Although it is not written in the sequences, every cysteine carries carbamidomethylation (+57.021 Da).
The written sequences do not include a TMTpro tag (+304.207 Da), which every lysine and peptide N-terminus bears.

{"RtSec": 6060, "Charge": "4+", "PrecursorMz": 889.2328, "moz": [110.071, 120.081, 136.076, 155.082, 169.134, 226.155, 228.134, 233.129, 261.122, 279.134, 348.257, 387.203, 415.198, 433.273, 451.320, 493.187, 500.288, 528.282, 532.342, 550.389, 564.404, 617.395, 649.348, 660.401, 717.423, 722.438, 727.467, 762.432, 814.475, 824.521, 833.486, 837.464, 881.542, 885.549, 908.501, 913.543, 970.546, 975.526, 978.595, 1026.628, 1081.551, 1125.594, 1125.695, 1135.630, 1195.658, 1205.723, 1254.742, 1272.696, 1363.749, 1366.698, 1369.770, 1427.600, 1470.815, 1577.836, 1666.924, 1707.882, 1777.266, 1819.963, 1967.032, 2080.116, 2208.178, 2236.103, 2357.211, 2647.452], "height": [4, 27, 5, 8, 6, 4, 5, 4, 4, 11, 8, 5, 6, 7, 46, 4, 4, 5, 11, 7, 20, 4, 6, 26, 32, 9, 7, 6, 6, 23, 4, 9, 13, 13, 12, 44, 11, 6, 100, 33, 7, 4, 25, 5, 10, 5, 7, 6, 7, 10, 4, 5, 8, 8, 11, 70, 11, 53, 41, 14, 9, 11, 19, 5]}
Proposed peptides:
* QVQGPVLVEDTCLCFNALGGLPGPYIK	very high
Modified residues: only the fixed ones; Monoisotopic mass: 3552.8970 Da; Bond coverage: 19 of 26; Source protein: Inosine triphosphate pyrophosphatase (Itpa, D3ZW55); Position in protein: 63-89; Organism: Rattus norvegicus
Peak assignments:
978.595 y6+
451.320 y1+
913.543 b6+
1026.628 b7+
717.423 b4+
120.081 immonium F
660.401 b3+
1125.695 b8+
824.521 y4+
564.404 y2+
885.549 a6+
881.542 y5+
2236.103 b17+
532.342 b2+
155.082 int. GP
1470.815 b11+
433.273 b1+
727.467 y3+
1254.742 b9+
415.198 int. PGPY
814.475 b5+
136.076 immonium Y
228.134 int. VQ
528.282 int. PGPYI
1205.723 y9+
261.122 int. PY
233.129 int. PY-CO
493.187 int. CFNA
1369.770 b10+

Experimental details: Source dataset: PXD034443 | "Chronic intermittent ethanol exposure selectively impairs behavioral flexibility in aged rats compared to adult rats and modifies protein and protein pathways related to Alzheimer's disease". The material is from Rattus norvegicus. The protein sample was treated with trypsin for digestion. What were the spectra measured on? Q Exactive HF.